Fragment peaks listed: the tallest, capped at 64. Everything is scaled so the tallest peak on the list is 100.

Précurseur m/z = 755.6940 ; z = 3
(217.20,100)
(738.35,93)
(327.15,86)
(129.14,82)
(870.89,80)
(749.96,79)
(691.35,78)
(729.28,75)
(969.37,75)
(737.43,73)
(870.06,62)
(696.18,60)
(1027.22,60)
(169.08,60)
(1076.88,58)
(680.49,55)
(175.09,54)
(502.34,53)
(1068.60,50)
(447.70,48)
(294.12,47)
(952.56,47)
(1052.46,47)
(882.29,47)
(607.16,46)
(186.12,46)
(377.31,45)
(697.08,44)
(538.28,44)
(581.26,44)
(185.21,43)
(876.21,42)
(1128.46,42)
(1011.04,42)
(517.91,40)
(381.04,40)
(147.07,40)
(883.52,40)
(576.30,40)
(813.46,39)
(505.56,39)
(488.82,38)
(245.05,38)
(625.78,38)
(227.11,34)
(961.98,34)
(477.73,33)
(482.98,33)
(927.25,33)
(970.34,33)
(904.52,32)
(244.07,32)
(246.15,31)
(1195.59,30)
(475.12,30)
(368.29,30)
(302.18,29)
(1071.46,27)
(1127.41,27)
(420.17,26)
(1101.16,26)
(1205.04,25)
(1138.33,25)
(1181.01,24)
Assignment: LMGIKHEEEAGTSSVDAESFK
Match probability: 99%
Calculated monoisotopic mass: 2264.0631 Da; Share of listed intensity explained: 31%; Measured neutral mass: 2264.060 Da
Assignments:
y1: 147.07
a2: 217.20
b2: 245.05
y2: 294.12
b3: 302.18
y3: 381.04
y5: 581.26
b6: 680.49
y6: 696.18
y14(2+): 729.28
precursor-H2O(3+): 749.96
y8: 882.29
y9: 969.37
y9 13C: 970.34
y19(2+): 1011.04
y20(2+): 1076.88
y11: 1127.41
b10: 1138.33
b11: 1195.59

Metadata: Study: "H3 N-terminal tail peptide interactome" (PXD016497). The sample analysed here came from Xenopus laevis. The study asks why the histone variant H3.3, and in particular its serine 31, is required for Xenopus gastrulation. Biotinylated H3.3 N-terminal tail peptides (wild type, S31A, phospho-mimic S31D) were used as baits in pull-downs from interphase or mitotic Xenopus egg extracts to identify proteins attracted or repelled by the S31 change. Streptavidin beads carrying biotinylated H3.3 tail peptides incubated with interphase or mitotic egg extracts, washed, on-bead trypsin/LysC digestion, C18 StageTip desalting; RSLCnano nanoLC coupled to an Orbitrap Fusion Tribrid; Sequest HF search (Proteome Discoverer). Proteolytic enzyme: trypsin. Ion dissociation was performed by HCD. Low-resolution MS/MS; allow 0.5 m/z on fragment masses.